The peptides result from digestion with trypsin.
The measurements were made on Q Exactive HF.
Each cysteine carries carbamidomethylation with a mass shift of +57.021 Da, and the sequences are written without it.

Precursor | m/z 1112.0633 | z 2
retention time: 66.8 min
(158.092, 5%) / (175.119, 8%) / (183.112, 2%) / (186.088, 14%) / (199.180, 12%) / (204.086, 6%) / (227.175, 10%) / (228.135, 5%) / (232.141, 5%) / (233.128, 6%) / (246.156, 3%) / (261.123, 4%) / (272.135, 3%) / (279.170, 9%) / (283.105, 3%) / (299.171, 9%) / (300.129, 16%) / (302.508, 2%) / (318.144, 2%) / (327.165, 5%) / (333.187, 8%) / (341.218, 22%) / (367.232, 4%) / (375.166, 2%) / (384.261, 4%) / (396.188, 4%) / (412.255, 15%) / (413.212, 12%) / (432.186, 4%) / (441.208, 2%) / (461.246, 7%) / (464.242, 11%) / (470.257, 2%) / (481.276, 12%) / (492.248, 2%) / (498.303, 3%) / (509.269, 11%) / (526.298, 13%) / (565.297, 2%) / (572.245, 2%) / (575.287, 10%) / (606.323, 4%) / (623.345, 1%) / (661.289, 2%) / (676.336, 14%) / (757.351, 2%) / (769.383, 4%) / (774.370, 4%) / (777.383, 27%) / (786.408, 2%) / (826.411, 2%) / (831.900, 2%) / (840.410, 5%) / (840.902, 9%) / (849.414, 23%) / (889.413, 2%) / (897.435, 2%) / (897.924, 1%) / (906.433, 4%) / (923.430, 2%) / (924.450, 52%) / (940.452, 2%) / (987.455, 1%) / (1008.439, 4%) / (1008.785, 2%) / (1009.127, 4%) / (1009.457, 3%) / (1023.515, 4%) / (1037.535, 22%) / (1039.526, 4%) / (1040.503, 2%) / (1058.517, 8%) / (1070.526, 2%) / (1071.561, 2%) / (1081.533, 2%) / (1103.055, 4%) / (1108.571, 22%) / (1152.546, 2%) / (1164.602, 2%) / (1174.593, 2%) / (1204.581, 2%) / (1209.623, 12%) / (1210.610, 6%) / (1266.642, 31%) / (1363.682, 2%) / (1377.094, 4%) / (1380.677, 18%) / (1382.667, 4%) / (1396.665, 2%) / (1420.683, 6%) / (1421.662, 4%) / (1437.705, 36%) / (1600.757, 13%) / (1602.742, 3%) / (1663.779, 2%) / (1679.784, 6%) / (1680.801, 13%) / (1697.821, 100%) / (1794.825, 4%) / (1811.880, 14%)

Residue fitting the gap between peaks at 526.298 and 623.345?
A residue mass of 97.053, that of proline (P), matches the observed gap of 97.047.

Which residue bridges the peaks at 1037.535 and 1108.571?
The gap amounts to 71.036; the matching residue is alanine (A) at residue mass 71.037.

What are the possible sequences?
* LINANPYGNGTAIFTTNGASAR, probability 0.99

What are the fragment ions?
y1 175.12 | y2 246.16 | y3 333.19 | y5 461.25 | y6 575.29 | y7 676.34 | y8 777.38 | y9 924.45 | y10 1037.54 | y11 1108.57 | y12 1209.62 | y13 1266.64 | y14 1380.68 | y15 1437.71 | y16 1600.76 | y17 1697.82 | y17²⁺ 849.41 | y18²⁺ 906.43 | b2 227.18 | b3 341.22 | b4 412.26 | b5 526.30 | b6 623.35 | b7 786.41 | y1-NH3 158.09 | y15-NH3 1420.68 | y17-NH3 1680.80 | y17-H2O²⁺ 840.41 | y17-NH3²⁺ 840.90 | y18-NH3 1794.83 | y18-H2O²⁺ 897.44 | y18-NH3²⁺ 897.92 | b5-NH3 509.27 | b6-NH3 606.32 | b7-NH3 769.38 | b8-NH3 826.41 | b9-NH3 940.45 | a2 199.18 | a4 384.26 | a5 498.30 | parent-H2O²⁺ 1103.06 | NA internal 186.09 | IN internal 228.14 | PY-CO internal 233.13 | PY internal 261.12 | INA internal 299.17 | NAN internal 300.13 | PYG internal 318.14 | NPY internal 375.17 | INAN internal 413.21 | NPYG internal 432.19

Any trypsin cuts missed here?
No.

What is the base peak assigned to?
m/z 1697.821 is labelled y17, which refers to the last 17 residues (PYGNGTAIFTTNGASAR), charge 1+.

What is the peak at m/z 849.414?
m/z 849.414 is assigned as y17²⁺, that is, the last 17 residues (PYGNGTAIFTTNGASAR), charge 2+.

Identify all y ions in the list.
y1, y2, y3, y5, y6, y7, y8, y9, y10, y11, y12, y13, y14, y15, y16, y17 and y18.